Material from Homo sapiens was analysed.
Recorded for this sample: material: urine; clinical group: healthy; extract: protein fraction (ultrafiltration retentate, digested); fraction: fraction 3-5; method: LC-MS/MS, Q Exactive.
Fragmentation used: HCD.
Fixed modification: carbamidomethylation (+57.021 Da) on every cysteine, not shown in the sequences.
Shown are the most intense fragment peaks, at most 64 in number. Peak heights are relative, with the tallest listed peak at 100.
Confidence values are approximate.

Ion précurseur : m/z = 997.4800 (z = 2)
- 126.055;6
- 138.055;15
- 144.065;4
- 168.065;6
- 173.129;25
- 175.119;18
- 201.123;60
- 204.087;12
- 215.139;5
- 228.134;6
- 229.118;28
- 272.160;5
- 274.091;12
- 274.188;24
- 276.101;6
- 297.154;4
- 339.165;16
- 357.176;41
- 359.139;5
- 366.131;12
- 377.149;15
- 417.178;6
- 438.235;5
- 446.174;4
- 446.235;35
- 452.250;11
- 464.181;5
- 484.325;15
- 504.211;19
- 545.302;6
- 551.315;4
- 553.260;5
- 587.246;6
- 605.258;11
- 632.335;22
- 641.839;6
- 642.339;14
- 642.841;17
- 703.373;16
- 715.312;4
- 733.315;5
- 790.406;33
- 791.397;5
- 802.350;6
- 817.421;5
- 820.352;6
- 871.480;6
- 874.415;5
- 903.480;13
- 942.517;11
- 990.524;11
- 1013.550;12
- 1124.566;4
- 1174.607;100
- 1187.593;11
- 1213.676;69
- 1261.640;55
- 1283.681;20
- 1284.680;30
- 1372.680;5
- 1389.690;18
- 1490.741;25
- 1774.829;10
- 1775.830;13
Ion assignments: y2 = 274.188; y4 = 446.235; y5 = 545.302; y6 = 632.335; y7 = 703.373; y8 = 790.406; y9 = 903.480; y9++ = 452.250; y10 = 990.524; y12 = 1174.607; y13 = 1261.640; y14 = 1389.690; y15 = 1490.741; b2 = 229.118; b3 = 357.176; b4 = 504.211; b5 = 605.258; b6 = 733.315; b7 = 820.352; y14-NH3 = 1372.680; y17-H2O++ = 874.415; b3-H2O = 339.165; b5-H2O = 587.246; b6-H2O = 715.312; b7-H2O = 802.350; a2 = 201.123; internal LSA = 272.160; internal QM(ox) = 276.101; internal QM(ox)T-H2O = 359.139; internal QM(ox)T = 377.149; internal M(ox)TQS = 464.181
Peptide matches:
1. DIQM(ox)TQSPSSLSASVGDRV, very high
Mods: oxidation on M4 | Theoretical neutral mass: 1992.9422 Da | Matched intensity: 61% | Cleavages seen: 14 of 18